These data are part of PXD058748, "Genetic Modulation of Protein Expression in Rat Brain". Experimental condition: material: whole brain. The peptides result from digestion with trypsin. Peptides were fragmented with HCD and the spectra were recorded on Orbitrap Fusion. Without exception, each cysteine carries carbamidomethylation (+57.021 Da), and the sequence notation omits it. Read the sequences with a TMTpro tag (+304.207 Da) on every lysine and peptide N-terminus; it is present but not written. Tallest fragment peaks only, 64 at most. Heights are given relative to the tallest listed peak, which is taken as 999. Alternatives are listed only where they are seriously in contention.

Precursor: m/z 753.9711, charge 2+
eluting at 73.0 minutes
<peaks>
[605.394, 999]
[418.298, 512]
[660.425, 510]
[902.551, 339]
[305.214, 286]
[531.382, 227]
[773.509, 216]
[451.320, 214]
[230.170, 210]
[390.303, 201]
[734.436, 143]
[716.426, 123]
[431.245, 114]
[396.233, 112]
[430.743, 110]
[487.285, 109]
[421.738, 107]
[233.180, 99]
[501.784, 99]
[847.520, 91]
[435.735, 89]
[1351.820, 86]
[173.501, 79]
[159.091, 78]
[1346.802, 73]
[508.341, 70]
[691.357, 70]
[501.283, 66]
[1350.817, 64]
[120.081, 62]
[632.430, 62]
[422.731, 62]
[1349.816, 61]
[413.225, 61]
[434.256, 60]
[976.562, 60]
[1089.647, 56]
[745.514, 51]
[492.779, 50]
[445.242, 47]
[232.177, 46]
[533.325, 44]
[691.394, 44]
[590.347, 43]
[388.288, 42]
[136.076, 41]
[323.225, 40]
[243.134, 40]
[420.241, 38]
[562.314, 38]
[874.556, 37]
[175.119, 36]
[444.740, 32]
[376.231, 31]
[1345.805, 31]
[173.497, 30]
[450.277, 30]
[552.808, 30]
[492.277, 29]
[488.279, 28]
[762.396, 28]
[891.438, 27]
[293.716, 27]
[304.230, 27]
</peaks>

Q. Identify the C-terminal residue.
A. The residue is lysine (K).

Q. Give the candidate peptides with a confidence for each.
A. LLEIEPGK
Confidence: high, 99%

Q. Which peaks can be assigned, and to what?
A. int(LE) at 243.13, tag ion at 305.21, a1 at 390.30, b1 at 418.30, y1 at 451.32, y2 at 508.34, b2 at 531.38, y3 at 605.39, a3 at 632.43, b3 at 660.43, y4-H2O at 716.43, y4 at 734.44, a4 at 745.51, b4 at 773.51, y5 at 847.52, a5 at 874.56, b5 at 902.55, y6 at 976.56, y7 at 1089.65

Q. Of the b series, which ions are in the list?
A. b1, b2, b3, b4 and b5.

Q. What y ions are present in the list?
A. y1, y2, y3, y4, y5, y6 and y7.